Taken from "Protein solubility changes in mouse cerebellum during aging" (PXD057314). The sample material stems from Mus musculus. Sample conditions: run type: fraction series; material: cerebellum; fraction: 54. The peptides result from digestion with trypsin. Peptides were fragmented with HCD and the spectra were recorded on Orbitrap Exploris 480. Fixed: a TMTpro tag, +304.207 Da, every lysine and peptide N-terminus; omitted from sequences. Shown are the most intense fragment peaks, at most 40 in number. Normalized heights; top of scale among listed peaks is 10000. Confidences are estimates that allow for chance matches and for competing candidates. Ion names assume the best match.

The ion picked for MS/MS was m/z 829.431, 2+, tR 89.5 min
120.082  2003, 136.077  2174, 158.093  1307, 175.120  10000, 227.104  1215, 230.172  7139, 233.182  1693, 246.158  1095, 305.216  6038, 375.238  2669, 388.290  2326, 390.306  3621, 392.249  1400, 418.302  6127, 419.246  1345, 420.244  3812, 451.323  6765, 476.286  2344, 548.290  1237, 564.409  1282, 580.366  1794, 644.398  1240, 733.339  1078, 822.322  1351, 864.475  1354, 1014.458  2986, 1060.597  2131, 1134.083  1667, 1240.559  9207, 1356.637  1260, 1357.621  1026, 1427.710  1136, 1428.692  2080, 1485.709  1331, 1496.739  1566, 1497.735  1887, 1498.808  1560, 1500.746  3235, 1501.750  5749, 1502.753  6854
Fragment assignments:
m/z 175.120: y1+
m/z 419.246: y3+
m/z 548.290: y4+
m/z 1014.458: y8+
m/z 1240.559: y10+
m/z 418.302: b1+
m/z 644.398: b3+
m/z 158.093: y1-NH3+
m/z 390.306: a1+
m/z 136.077: Y immonium
m/z 305.216: intact tag
Assignment: LPEYSSEEIMR
Est. probability: 99%
Not ruled out: none
Monoisotopic mass: 1656.8354 Da | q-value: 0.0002 | Protein's organism: Mus musculus | Observed mass: 1656.847 Da